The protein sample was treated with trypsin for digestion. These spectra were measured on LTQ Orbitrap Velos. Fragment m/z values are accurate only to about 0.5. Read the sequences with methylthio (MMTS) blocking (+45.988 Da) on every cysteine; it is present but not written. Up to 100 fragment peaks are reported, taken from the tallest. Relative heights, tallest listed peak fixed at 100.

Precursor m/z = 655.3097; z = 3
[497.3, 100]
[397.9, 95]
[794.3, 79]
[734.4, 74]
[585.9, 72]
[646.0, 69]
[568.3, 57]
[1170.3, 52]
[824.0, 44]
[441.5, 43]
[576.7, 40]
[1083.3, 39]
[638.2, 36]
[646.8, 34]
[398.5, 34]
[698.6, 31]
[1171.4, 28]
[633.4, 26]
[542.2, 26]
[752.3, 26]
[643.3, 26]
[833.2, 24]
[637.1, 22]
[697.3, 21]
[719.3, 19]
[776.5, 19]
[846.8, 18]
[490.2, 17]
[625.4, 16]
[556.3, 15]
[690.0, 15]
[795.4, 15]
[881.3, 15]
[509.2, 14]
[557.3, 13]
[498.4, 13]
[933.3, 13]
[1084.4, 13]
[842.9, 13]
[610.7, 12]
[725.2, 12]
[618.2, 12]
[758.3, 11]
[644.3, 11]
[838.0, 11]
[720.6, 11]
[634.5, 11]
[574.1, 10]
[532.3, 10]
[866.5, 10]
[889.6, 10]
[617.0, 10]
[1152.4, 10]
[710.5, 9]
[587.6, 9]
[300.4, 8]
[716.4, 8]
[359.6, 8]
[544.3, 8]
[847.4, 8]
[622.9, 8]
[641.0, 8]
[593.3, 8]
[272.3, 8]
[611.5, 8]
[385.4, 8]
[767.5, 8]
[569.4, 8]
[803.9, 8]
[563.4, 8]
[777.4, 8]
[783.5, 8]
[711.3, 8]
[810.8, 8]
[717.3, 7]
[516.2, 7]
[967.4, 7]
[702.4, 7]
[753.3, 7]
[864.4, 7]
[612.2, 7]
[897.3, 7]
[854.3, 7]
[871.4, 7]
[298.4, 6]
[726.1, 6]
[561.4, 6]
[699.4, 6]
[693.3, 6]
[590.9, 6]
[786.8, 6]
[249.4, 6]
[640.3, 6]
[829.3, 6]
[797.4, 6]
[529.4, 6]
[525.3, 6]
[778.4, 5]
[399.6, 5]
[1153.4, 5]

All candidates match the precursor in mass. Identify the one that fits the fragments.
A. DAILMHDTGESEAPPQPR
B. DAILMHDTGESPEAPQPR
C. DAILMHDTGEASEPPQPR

B, which is DAILMHDTGESPEAPQPR. Number of matched b and y ions: 21 for A, 25 for B and 18 for C.

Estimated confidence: 0.99
Assigned peaks:
* 497.3 = y4
* 397.9 = y7++
* 794.3 = y7
* 734.4 = b14++
* 585.9 = b11++
* 568.3 = y5
* 1170.3 = b11
* 441.5 = y8++
* 1083.3 = b10
* 398.5 = b7++
* 698.6 = b13++
* 1171.4 = b11 isotope
* 542.2 = b10++
* 833.2 = y15++
* 697.3 = y6
* 776.5 = y14++
* 846.8 = b16++
* 625.4 = b12-H2O++
* 795.4 = y7 isotope
* 881.3 = y8
* 498.4 = y4 isotope
* 1084.4 = b10 isotope
* 838.0 = b16-H2O++
* 889.6 = y16++
* 544.3 = b5
* 569.4 = y5 isotope
* 864.4 = y8-NH3
* 897.3 = b8